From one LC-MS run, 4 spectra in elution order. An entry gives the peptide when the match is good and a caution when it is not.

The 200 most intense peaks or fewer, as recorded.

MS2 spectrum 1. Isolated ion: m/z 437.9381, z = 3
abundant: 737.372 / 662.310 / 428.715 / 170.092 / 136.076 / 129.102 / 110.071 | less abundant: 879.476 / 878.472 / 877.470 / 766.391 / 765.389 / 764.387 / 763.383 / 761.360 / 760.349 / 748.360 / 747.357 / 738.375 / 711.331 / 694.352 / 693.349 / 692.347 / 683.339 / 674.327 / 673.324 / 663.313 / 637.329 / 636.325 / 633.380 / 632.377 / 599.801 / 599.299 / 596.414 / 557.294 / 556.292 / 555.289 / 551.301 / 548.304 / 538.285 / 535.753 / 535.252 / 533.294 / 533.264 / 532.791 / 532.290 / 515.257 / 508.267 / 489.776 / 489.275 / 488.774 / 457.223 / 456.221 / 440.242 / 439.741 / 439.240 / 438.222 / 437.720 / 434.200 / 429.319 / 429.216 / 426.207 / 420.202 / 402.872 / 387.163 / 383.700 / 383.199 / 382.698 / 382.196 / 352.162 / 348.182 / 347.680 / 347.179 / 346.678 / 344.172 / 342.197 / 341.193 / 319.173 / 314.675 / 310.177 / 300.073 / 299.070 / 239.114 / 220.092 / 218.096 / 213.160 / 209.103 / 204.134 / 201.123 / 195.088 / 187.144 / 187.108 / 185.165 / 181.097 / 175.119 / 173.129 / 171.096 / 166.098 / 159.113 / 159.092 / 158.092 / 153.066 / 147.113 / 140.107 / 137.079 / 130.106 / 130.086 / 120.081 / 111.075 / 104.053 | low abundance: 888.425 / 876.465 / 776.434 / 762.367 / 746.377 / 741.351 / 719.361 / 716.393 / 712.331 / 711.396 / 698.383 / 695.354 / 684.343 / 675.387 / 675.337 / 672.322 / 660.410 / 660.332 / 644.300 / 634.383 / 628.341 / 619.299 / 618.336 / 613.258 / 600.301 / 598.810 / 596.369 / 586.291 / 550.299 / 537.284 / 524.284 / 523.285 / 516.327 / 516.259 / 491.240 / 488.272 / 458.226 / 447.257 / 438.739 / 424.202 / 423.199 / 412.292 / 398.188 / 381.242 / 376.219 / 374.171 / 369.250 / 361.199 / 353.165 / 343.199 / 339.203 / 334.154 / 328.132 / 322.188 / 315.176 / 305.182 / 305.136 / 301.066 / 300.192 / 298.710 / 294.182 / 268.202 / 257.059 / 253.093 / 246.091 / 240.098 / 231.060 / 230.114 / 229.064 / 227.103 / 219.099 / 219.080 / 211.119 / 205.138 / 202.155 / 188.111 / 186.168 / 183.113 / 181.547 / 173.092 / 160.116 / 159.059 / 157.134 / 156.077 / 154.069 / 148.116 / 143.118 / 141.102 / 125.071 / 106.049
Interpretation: K(+56.03)VKK(+56.03)PATAAGTK 25%; KVK(+56.03)K(+56.03)PATAAGTK 10%
Fragment assignments (first sequence): 129.10: y1-18; 130.09: y1-17; 130.11: y1-18 13C; 147.11: y1; 148.12: y1 13C; 157.13: a1; 298.71: b4^2; 305.18: y3; 310.18: y7^2; 376.22: y4; 412.29: b3; 447.26: y5; 548.30: y6; 596.41: b4; 698.38: y8-18; 716.39: y8

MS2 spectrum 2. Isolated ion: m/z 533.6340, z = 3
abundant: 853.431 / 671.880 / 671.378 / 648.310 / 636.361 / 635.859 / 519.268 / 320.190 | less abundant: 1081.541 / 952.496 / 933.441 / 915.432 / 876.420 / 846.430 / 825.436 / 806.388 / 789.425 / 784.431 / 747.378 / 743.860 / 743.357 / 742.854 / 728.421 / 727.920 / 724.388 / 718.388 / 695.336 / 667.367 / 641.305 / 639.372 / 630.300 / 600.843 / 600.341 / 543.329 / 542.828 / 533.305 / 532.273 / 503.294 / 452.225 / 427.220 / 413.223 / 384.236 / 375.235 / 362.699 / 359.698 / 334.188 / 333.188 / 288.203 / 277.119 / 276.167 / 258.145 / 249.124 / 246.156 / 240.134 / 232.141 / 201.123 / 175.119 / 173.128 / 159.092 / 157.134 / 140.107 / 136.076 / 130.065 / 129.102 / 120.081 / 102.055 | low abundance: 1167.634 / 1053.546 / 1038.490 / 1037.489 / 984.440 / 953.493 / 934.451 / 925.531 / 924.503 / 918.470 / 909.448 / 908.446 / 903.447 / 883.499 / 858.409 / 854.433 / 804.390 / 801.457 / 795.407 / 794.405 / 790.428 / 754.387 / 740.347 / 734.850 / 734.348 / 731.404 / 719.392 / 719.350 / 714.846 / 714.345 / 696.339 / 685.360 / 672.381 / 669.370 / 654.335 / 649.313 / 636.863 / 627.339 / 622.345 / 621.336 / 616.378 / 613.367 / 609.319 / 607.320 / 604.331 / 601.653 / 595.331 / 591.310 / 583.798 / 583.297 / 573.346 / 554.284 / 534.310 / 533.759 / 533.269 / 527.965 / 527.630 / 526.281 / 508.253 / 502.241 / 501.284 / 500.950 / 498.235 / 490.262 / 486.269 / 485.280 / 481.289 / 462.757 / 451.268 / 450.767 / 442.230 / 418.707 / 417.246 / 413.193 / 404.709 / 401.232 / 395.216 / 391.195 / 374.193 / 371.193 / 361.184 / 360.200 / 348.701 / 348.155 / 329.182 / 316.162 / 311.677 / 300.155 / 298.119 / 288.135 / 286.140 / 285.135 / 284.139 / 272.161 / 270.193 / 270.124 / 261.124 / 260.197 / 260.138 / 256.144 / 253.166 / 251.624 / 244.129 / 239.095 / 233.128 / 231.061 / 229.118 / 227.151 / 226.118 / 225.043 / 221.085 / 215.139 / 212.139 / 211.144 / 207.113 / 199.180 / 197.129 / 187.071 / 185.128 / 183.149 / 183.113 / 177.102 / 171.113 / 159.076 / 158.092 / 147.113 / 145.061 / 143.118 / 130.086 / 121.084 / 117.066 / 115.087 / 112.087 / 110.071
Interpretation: GSLAADK(+56.03)VVEEIRR 90%
Chemical formula: C68H119N21O23
Cleavages seen: 9 of 13
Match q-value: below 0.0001
Organism: Homo sapiens
Fragment assignments: 102.06: imm E; 112.09: imm R-17; 117.07: a2; 145.06: b2; 158.09: y1-17; 175.12: y1; 240.13: b3-18; 258.15: b3; 272.16: internal-SLA; 329.18: b4; 371.19: internal-ADK(+56.03); 401.23: y6^2; 442.23: internal-AADK(+56.03); 450.77: y7^2; 451.27: y7^2 13C; 527.63: p-18^3; 527.97: p-18^3 13C; 542.83: y8^2; 543.33: y8^2 13C; 573.35: y4; 600.34: y9^2; 600.84: y9^2 13C; 635.86: y10^2; 636.36: y10^2 13C; 636.86: y10^2 13C2; 671.38: y11^2; 671.88: y11^2 13C; 672.38: y11^2 13C2; 685.36: y5-17; 727.92: y12^2; 728.42: y12^2 13C; 784.43: y6-17; 801.46: y6; 883.50: y7-17

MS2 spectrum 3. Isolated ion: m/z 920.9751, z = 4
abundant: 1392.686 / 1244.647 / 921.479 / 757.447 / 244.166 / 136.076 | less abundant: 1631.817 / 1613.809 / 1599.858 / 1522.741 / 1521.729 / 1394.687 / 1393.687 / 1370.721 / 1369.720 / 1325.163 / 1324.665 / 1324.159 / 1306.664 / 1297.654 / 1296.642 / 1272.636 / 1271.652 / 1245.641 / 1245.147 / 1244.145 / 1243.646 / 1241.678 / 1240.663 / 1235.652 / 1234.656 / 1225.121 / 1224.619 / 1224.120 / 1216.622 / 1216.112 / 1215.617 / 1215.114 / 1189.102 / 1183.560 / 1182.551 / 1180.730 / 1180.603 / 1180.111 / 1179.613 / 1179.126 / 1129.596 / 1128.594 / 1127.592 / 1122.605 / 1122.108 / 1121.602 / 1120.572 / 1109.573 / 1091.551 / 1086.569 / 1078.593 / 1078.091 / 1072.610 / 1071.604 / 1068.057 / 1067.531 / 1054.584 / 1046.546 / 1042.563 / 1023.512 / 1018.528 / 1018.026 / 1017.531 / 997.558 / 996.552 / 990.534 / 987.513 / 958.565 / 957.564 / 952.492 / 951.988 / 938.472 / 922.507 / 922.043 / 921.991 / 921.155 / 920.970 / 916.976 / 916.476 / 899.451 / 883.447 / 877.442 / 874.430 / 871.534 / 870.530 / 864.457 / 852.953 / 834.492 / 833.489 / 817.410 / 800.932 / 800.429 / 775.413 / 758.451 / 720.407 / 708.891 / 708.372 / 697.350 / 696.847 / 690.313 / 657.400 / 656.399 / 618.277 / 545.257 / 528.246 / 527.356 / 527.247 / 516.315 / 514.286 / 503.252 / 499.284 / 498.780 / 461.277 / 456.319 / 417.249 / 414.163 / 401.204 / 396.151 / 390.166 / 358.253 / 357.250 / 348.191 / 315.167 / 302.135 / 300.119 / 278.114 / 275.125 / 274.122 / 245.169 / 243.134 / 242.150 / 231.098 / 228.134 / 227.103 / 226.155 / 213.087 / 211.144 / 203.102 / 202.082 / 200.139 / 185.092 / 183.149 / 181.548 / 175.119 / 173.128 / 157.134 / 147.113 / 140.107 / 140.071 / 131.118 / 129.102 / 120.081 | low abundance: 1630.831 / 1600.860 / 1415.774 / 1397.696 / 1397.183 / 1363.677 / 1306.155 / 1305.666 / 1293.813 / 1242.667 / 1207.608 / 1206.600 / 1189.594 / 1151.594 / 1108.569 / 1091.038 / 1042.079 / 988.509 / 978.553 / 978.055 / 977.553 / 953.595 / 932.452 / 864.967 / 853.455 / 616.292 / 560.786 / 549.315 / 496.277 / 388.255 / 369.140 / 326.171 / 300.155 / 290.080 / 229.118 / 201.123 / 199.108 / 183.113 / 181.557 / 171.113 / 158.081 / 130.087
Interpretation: ETSNLYK(+56.03)IQFHNVKPEYLDAYNSLTEAVLPK 40%
Fragment assignments: 120.08: imm F; 129.10: y1-18; 130.09: y1-17; 136.08: imm Y; 147.11: y1; 171.11: internal-AV; 173.13: internal-SL-28; 183.11: internal-SL-18; 183.15: internal-LP-28; 199.11: internal-PE-28; 200.14: internal-NL-28; 201.12: internal-SL; 202.08: internal-SN; 203.10: a2; 211.14: internal-LP; 213.09: b2-18; 226.16: y2-18; 227.10: internal-PE; 228.13: internal-NL; 229.12: internal-LD; 231.10: b2; 242.15: internal-IQ; 244.17: y2; 245.17: y2 13C; 278.11: internal-YN; 300.12: b3-18; 300.16: internal-LDA; 302.14: internal-TEA; 315.17: internal-SNL; 348.19: internal-YK(+56.03); 357.25: y3; 358.25: y3 13C; 390.17: internal-PEY; 401.20: internal-TEAV; 414.16: b4-18; 456.32: y4; 461.28: internal-LYK(+56.03); 503.25: internal-PEYL; 527.25: b5-18; 527.36: y5; 528.25: b5-18 13C; 545.26: b5; 618.28: internal-PEYLD; 656.40: y6; 657.40: y6 13C; 690.31: b6-18; 757.45: y7; 758.45: y7 13C; 870.53: y8; 871.53: y8 13C; 874.43: b7-18; 916.48: p-18^4; 957.56: y9; 958.57: y9 13C; 987.51: b8-18; 988.51: b8-18 13C; 1017.53: y18-17^2; 1018.03: y18-17^2 13C; 1018.53: y18-17^2 13C2; 1054.58: y10-17; 1071.60: y10; 1072.61: y10 13C; 1215.11: b20-18^2; 1215.62: b20-18^2 13C; 1216.11: b20-18^2 13C2; 1216.62: b20-18^2 13C3; 1224.12: b20^2; 1224.62: b20^2 13C; 1225.12: b20^2 13C2; 1296.64: b21-18^2; 1397.18: b23-18^2; 1397.70: b23-18^2 13C; 1613.81: b13-17; 1630.83: b13

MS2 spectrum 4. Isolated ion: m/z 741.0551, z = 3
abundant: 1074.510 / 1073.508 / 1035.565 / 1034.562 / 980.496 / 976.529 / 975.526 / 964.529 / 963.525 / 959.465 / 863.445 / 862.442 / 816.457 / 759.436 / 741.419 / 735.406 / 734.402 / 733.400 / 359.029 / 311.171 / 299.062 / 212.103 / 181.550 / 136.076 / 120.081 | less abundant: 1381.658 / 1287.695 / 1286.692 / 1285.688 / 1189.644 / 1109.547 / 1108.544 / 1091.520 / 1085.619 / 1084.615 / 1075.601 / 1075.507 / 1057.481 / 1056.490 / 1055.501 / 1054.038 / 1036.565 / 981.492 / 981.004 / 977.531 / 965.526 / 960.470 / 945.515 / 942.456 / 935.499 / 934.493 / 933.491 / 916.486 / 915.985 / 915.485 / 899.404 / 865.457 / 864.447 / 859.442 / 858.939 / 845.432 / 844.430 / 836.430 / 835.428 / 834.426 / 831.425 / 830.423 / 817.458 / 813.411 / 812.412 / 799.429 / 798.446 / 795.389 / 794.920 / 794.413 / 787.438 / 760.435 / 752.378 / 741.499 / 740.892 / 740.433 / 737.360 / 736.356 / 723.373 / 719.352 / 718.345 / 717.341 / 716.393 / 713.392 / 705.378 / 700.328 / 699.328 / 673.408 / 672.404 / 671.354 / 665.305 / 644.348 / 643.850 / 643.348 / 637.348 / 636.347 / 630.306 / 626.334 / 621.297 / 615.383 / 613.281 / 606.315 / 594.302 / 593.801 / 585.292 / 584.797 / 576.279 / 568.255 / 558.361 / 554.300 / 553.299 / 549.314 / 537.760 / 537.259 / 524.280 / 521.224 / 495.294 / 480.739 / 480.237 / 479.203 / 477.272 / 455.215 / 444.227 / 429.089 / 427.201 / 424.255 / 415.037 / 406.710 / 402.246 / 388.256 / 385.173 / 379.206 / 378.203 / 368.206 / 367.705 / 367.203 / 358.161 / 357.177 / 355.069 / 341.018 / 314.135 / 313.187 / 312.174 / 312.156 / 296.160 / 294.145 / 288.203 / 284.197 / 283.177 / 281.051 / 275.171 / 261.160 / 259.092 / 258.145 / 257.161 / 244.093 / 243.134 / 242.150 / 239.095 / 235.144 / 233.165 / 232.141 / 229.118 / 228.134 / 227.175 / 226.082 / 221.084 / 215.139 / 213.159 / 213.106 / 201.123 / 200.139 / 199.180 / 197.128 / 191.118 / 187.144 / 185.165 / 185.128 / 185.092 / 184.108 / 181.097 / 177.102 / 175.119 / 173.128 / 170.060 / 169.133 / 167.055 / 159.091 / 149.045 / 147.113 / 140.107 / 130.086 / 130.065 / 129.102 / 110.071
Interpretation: QK(+56.03)MWSIENIAFGSGGGLLQK picked at isotope +1 90%
Chemical formula: C100H158N26O29S
Cleavages seen: 17 of 19
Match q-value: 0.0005
Organism: Homo sapiens
Fragment assignments: 120.08: imm F; 129.10: y1-18; 130.09: y1-17; 147.11: y1; 159.09: imm W; 228.13: internal-GGL; 257.16: y2-18; 258.15: y2-17; 275.17: y2; 284.20: internal-GLL; 296.16: b2-17; 313.19: b2; 357.18: internal-IEN; 388.26: y3; 406.71: b6-18^2; 427.20: b3-17; 444.23: b3; 480.24: b7^2; 480.74: b7^2 13C; 537.26: b8^2; 537.76: b8^2 13C; 558.36: y5; 584.80: b9-18^2; 585.29: b9-17^2; 593.80: b9^2; 594.30: b9^2 13C; 613.28: b4-17; 615.38: y6; 630.31: b4; 672.40: y7; 673.41: y7 13C; 699.33: b5-18; 700.33: b5-18 13C; 717.34: b5; 718.35: b5 13C; 719.35: b5 13C2; 759.44: y8; 760.44: y8 13C; 798.45: y9-18; 799.43: y9-17; 812.41: b6-18; 813.41: b6-18 13C; 816.46: y9; 817.46: y9 13C; 830.42: b6; 831.43: b6 13C; 945.52: y10-18; 959.47: b7; 960.47: b7 13C; 963.53: y10; 964.53: y10 13C; 965.53: y10 13C2; 1034.56: y11; 1035.57: y11 13C; 1036.57: y11 13C2; 1055.50: b8-18; 1056.49: b8-17; 1073.51: b8; 1074.51: b8 13C; 1075.51: b8 13C2

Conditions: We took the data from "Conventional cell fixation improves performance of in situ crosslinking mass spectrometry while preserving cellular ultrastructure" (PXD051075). The study covers Escherichia coli and Homo sapiens. Conditions of this sample: strain: A549; material: cells; treatment: no fixation; dose: 1 mM labeling reagent; time: 30 min labeling; medium: Ham's F-12K with 10% FBS. Proteins were proteolysed with trypsin. Mass spectrometer: Orbitrap Eclipse. Fragmentation method: HCD.